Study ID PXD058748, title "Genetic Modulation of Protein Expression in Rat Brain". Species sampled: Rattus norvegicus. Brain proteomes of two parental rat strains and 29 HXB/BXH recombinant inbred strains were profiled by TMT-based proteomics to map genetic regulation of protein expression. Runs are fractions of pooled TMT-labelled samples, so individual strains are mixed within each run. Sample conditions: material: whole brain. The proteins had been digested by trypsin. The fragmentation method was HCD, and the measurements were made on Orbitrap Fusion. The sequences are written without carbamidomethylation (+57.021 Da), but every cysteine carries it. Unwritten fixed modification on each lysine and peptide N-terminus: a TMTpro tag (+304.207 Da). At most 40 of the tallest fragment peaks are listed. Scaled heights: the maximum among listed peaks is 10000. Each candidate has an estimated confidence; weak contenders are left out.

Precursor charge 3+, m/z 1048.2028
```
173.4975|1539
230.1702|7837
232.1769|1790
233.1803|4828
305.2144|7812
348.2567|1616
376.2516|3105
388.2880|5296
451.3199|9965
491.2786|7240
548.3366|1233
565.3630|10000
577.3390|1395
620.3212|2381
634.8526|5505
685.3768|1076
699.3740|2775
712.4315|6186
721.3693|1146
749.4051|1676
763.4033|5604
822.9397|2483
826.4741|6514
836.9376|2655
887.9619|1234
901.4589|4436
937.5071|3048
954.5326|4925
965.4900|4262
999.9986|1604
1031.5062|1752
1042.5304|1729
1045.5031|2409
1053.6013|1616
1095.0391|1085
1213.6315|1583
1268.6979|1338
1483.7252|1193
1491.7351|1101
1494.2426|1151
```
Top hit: ADETKDEQFEQCVQNFNK (almost certain)
Modified residues: only the fixed ones | Molecular formula: C117[13C]21H215N29[15N]6O45S | Share of listed intensity explained: 75% | Bond coverage: 17 of 17
Peaks accounted for: [(305.21, "whole tag"), (348.26, "a1"), (376.25, "b1"), (451.32, "y1"), (491.28, "b2"), (548.34, "y2-NH3"), (565.36, "y2"), (577.34, "b5^2"), (620.32, "b3"), (634.85, "b6^2"), (699.37, "b7^2"), (712.43, "y3"), (721.37, "b4"), (763.40, "b8^2"), (826.47, "y4"), (836.94, "b9^2"), (901.46, "b10^2"), (937.51, "y5-NH3"), (954.53, "y5"), (965.49, "b11^2"), (1042.53, "precursor-NH3^3"), (1045.50, "b12^2"), (1053.60, "y6"), (1095.04, "b13^2"), (1213.63, "y7"), (1268.70, "b6")]